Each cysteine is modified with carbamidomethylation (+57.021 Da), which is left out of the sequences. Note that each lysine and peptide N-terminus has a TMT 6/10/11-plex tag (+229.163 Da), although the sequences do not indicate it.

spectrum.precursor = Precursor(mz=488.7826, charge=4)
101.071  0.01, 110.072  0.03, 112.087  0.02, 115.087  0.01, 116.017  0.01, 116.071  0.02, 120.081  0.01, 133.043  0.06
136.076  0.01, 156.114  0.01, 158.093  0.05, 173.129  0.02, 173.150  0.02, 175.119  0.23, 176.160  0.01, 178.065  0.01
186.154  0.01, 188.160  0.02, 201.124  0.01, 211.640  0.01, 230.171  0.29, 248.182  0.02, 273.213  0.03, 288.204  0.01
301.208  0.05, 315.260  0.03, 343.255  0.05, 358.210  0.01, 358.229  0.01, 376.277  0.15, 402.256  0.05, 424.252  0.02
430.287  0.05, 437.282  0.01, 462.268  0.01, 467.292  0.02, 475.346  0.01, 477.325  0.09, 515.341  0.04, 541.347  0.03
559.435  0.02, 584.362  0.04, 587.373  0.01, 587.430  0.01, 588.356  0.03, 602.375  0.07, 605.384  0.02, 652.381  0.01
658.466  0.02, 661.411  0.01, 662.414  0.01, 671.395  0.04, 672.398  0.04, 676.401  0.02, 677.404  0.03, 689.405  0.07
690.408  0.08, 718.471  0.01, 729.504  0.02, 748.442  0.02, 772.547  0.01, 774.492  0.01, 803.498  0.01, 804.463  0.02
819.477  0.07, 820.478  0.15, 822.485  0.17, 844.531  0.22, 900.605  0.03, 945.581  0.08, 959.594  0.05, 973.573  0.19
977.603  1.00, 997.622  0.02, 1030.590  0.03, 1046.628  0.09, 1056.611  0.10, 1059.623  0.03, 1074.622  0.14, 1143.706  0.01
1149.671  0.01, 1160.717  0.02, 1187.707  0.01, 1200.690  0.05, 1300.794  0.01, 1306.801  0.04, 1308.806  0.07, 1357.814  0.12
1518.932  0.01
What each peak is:
m/z 376.277: y1 +K
m/z 477.325: y2 +T
m/z 605.384: y3 +Q
m/z 587.430: b1 +K
m/z 658.466: b2 +A
m/z 729.504: b3 +A
m/z 844.531: b4 +D
m/z 973.573: b5 +E
m/z 1074.622: b6 +T
m/z 1187.707: b7 +L
m/z 587.373: y3-H2O
m/z 588.356: y3-NH3
m/z 1056.611: b6-H2O
m/z 559.435: a1
m/z 945.581: a5
m/z 1046.628: a6
m/z 101.071: imm. Q
m/z 133.043: imm. C(cam)
m/z 230.171: intact tag
First choice: KAADETLCQTK
ID confidence: near certain
Other candidates: none in contention
Formula: C75[13C]12H149N18[15N]3O26S; Calculated monoisotopic mass: 1951.1017 Da; Explained intensity: 31%; Protein: DNA ligase 3 (LIG3, P49916); Measured neutral mass: 1951.101 Da

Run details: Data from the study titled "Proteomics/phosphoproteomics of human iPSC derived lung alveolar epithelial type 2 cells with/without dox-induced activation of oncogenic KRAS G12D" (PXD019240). Material from Homo sapiens was analysed. The sample: strain: iPSC line with NKX2-1 GFP and SFTPC tdTomato reporters; material: iPSC-derived alveolar epithelial type 2 cells; genotype: doxycycline-inducible KRAS G12D in AAVS1; extract: whole proteome; tmt mix: doxycycline vs vehicle. The sample was digested using trypsin. MS instrument: Q Exactive HF-X. Fragments with a clear isotope pattern were recalculated as singly charged ions.